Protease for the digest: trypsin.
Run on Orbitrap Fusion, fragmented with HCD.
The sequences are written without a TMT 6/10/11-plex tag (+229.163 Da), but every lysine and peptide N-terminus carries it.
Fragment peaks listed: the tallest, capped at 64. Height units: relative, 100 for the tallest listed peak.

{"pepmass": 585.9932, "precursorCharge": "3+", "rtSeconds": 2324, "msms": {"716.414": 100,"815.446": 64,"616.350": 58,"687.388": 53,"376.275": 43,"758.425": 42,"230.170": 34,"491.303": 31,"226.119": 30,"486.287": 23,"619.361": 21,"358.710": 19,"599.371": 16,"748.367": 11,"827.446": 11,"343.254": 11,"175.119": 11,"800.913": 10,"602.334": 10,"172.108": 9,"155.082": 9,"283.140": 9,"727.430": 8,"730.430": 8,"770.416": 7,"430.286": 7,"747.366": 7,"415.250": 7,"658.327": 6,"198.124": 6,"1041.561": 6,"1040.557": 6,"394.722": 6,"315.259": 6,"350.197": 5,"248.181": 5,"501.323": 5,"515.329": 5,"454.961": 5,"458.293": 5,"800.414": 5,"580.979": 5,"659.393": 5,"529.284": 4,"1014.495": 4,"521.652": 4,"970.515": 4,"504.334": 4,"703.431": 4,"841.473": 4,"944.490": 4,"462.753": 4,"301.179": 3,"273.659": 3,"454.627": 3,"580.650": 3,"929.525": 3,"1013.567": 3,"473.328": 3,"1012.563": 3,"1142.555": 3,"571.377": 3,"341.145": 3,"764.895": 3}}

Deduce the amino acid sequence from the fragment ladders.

A neutral mass of 1754.958 Da follows from the precursor at m/z 585.9932 with charge 3+.

y-ion series, C-terminus onward, starting at 19.018 (water plus a proton):
y1 376.275: +357.257 = K(+229.16)
y2 491.303: +115.028 = D
y3 619.361: +128.058 = Q
y4 716.414: +97.053 = P
Final y -> MH+: 1039.55 = unidentified residues

The b ions, taken from the N-terminus, build up from a proton (1.007):
b1 343.254: +342.247 = L/I with the terminal +229.16
b2 430.286: +87.032 = S
b3 501.323: +71.037 = A
b4 616.350: +115.027 = D
b5 687.388: +71.038 = A
b6 758.425: +71.037 = A
b7 815.446: +57.021 = G
b9 1040.557: +225.111 = tentatively P + Q, order unknown

Sequence with mass gaps: LSADAAG[gap 225.111]PQDK. I and L are not distinguished.

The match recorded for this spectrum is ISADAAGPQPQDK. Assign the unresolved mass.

225.111 Da is PQ, whose residues add up to 225.111.
Calculated mass 1754.957 Da; observed 1754.958 Da.

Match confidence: 99%
Fragment matches:
376.28  y1
491.30  y2
619.36  y3
716.41  y4
358.71  y4++
343.25  b1
430.29  b2
501.32  b3
616.35  b4
687.39  b5
758.43  b6
815.45  b7
1040.56  b9
602.33  y3-NH3
301.18  y3-H2O++
350.20  y4-NH3++
827.45  y5-NH3
462.75  y6-NH3++
315.26  a1
473.33  a3
659.39  a5
730.43  a6
1012.56  a9
155.08  int(GP)
198.12  int(PQ-CO)
226.12  int(PQ)
283.14  int(GPQ)
341.15  int(PQD)
230.17  whole tag
1013.57  a9 isotope
1041.56  b9 isotope